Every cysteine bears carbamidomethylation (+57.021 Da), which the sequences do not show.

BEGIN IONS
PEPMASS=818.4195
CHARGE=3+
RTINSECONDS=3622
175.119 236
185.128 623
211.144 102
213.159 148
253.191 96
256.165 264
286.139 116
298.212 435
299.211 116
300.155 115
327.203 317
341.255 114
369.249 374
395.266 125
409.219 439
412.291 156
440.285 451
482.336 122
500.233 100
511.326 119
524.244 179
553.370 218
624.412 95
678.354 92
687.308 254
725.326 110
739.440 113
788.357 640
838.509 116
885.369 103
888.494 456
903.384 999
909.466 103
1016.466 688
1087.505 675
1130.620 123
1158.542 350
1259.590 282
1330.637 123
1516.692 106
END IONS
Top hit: ALLAALADVVDAATAALDTYDYAR, 90%
Modifications: none
Formula: C109H173N27O37
Monoisotopic mass: 2452.2486 Da
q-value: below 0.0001
Protein match: Valine--tRNA ligase (valS, Q0RP11)
Observed mass: 2452.237 Da
Residues the ladder does not order: A1-L2, D11-A12, Y22-A23
What each peak is: y7 903.384; y8 1016.466; y9 1087.505; y6 788.357; b2 185.128; b5 440.285; y3 409.219; b3 298.212; b4 369.249; y10 1158.542; int(AALA) 327.203; y11 1259.590; int(LAA) 256.165; y5 687.308; y1 175.119; b6 553.370; y4 524.244; a5 412.291; y12 1330.637; int(ADV) 286.139; b9 838.509; int(LAD) 300.155; a4 341.255; b8 739.440; y14 1516.692; y7-H2O 885.369; b7 624.412
Apparently also in the isolation window: LVLVGVPDPTMTVELPLAEVFGR/3 at m/z 818.12, with b2 213.159; b5 482.336; y6 678.354; y8 888.494; y10 1130.620

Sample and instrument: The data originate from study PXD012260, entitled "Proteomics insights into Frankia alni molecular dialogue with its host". Sample from Frankia alni ACN14a. Proteins briefly run into SDS-PAGE, excised as a single band, trypsin-digested; peptides analysed by nanoLC-MS/MS on a Q Exactive HF. The sample: strain: ACN14a. enzyme=trypsin.